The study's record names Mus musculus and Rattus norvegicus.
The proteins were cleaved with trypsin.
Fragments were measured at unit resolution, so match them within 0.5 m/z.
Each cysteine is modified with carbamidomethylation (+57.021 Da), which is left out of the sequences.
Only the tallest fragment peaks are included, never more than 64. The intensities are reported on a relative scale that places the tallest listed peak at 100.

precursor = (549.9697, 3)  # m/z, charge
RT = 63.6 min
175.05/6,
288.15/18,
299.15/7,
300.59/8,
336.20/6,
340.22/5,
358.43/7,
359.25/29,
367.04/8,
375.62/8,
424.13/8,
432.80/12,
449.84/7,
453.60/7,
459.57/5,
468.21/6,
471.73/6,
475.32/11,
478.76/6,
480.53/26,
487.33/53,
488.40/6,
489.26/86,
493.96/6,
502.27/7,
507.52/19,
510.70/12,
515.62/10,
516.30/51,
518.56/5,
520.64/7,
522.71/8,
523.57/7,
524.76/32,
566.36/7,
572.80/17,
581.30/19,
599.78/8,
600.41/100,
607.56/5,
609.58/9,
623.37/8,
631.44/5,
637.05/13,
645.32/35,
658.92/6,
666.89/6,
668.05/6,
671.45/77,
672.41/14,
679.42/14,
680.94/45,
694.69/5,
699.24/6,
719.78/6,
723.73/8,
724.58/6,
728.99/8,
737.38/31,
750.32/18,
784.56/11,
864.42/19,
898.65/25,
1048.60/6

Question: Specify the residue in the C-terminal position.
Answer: Arginine (R).

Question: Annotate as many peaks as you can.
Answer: 175.05 -> y1 +R, 288.15 -> y2 +L, 359.25 -> y3 +A, 487.33 -> y4 +Q, 600.41 -> y5 +L, 671.45 -> y6 +A, 336.20 -> y6²⁺, 784.56 -> y7 +L, 898.65 -> y8 +N, 449.84 -> y8²⁺, 566.36 -> b5, 679.42 -> b6 +L, 340.22 -> b6²⁺, 750.32 -> b7 +A, 375.62 -> b7²⁺, 864.42 -> b8 +N, 432.80 -> b8²⁺, 489.26 -> b9²⁺ +L, 1048.60 -> b10 +A, 524.76 -> b10²⁺, 581.30 -> b11²⁺ +L, 645.32 -> b12²⁺ +Q, 680.94 -> b13²⁺ +A, 737.38 -> b14²⁺ +L, 480.53 -> b9-H2O²⁺, 488.40 -> y4+i, 672.41 -> y6+i

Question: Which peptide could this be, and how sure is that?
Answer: AHDQNLANLALQALR (confident, 99%)